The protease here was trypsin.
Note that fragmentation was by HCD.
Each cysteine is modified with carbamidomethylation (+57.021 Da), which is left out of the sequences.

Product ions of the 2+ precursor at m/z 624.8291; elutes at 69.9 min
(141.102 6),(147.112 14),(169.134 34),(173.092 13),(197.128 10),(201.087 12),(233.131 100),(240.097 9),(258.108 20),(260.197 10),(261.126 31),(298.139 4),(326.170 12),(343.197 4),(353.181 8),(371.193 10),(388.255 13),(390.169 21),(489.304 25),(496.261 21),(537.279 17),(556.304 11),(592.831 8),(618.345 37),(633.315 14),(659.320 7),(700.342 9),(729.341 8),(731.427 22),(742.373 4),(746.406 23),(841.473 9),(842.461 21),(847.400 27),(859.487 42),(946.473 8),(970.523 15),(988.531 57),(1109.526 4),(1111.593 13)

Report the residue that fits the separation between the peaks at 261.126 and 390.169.
The interval measures 129.043 and matches glutamate (E), residue mass 129.043.

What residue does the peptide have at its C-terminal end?
The residue is lysine (K).

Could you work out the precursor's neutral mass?
1247.644 Da [(m/z − 1.00728) × 2].

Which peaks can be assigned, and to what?
147.112 y1, 260.197 y2, 388.255 y4, 489.304 y5, 618.345 y6, 731.427 y7, 859.487 y8, 988.531 y9, 261.126 b2, 390.169 b3, 841.473 y8-H2O, 842.461 y8-NH3, 970.523 y9-H2O, 197.128 b2-CH4SO, 326.170 b3-CH4SO, 233.131 a2, 592.831 prec-CH4SO^2, 240.097 int. EQ-H2O, 258.108 int. EQ, 343.197 int. TGAI, 353.181 int. IEQ-H2O, 371.193 int. IEQ

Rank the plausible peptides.
M[+15.9949]IEQIETGAIK
Certainty: 0.99
Other contenders: none in contention

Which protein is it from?
2-keto-4-pentenoate hydratase (B9G79_16850, A0A1Z3NCE4, Bdellovibrio bacteriovorus), residues 283 to 293.